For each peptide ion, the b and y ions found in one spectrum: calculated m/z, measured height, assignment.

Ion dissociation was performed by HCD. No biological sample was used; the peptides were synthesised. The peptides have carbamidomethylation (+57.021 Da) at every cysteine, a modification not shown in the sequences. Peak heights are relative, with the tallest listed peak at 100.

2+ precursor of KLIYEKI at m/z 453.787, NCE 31
132.102 35 y1
242.186 23 b2
260.197 100 y2
355.270 31 b3
389.239 38 y3
518.334 19 b4
552.303 77 y4
647.376 54 b5
665.387 85 y5
775.471 19 b6
778.471 46 y6

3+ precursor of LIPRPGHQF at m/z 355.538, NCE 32
166.086 51 y1
227.175 28 b2
293.143 6 y5²⁺
294.145 22 y2
371.193 4 y6²⁺
419.720 100 y7²⁺
431.204 16 y3
476.262 4 y8²⁺
488.225 4 y4
585.278 46 y5
741.379 15 y6
838.432 16 y7

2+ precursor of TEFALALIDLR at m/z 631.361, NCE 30
175.119 9 y1
231.098 100 b2
288.203 56 y2
378.166 41 b3
403.230 19 y3
407.263 2 y7²⁺
449.203 27 b4
516.314 29 y4
562.287 5 b5
629.398 52 y5
633.324 5 b6
700.435 99 y6
746.408 2 b7
813.519 66 y7
884.556 57 y8
1031.625 69 y9

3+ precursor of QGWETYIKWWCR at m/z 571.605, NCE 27
168.078 6 y2²⁺
175.119 6 y1
186.087 6 b2
335.150 10 y2
354.158 8 y4²⁺
372.167 4 b3
418.205 38 y5²⁺
474.747 22 y6²⁺
521.229 38 y3
556.279 46 y7²⁺
606.803 100 y8²⁺
671.324 72 y9²⁺
707.308 74 y4
764.364 28 y10²⁺
792.874 24 y11²⁺
835.403 28 y5
948.487 8 y6

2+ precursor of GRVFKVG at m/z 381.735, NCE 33
175.108 20 y2
214.130 15 b2
294.684 3 b5²⁺
303.203 2 y3
313.198 14 b3
344.219 42 b6²⁺
460.267 44 b4
588.362 100 b5

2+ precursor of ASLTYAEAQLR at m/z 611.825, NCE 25
159.076 7 b2
175.119 6 y1
272.160 9 b3
288.203 7 y2
373.208 30 b4
416.262 10 y3
425.725 7 y7²⁺
476.248 9 y8²⁺
487.299 25 y4
532.790 11 y9²⁺
536.271 6 b5
576.306 1 y10²⁺
607.309 3 b6
616.341 43 y5
687.378 100 y6
736.351 1 b7
850.442 87 y7
951.489 60 y8
1064.573 5 y9

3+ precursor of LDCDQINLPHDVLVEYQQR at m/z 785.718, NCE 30
175.119 11 y1
229.118 33 b2
303.178 4 y2
389.149 20 b3
431.236 12 y3
504.176 11 b4
594.299 36 y4
632.234 31 b5
643.828 40 y10²⁺
692.354 100 y11²⁺
723.342 54 y5
745.319 5 b6
748.896 18 y12²⁺
805.918 39 y13²⁺
822.410 56 y6
859.361 8 b7
862.460 33 y14²⁺
926.489 19 y15²⁺
935.495 61 y7
984.003 32 y16²⁺
1034.563 35 y8
1064.018 24 y17²⁺
1121.531 27 y18²⁺
1149.590 43 y9
1286.649 20 y10
1383.702 81 y11
1496.786 3 y12

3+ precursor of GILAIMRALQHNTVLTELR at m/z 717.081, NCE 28
171.113 26 b2
175.119 20 y1
284.197 35 b3
288.203 60 y2
355.234 26 b4
417.246 2 y3
468.318 2 b5
518.293 27 y4
541.801 45 y9²⁺
602.853 36 b11²⁺
605.831 5 y10²⁺
631.377 49 y5
659.874 76 b12²⁺
662.373 5 y11²⁺
710.398 55 b13²⁺
730.446 29 y6
759.932 24 b14²⁺
775.942 11 y13²⁺
816.474 13 b15²⁺
826.497 5 b8
831.493 52 y7
866.998 4 b16²⁺
898.004 53 y15²⁺
931.519 39 b17²⁺
933.523 100 y16²⁺
939.581 19 b9
945.536 52 y8
990.065 62 y17²⁺
1067.639 41 b10
1082.595 18 y9

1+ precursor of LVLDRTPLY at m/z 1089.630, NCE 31
213.160 18 b2
295.165 5 y2
326.244 5 b3
392.218 33 y3
441.271 7 b4
493.266 15 y4
597.372 62 b5
649.367 100 y5
698.420 38 b6
764.394 4 y6
877.478 5 y7
908.556 17 b8

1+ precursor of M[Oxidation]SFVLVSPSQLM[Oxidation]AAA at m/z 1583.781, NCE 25
481.212 2 b4
594.296 3 b5
620.307 1 y6
693.364 7 b6
780.396 7 b7
804.392 83 y8
877.449 1 b8
891.424 100 y9
964.481 3 b9
990.492 14 y10
1092.539 8 b10
1103.577 15 y11
1202.645 4 y12
1205.623 17 b11
1349.713 2 y13
1352.659 11 b12
1423.696 15 b13
1494.733 27 b14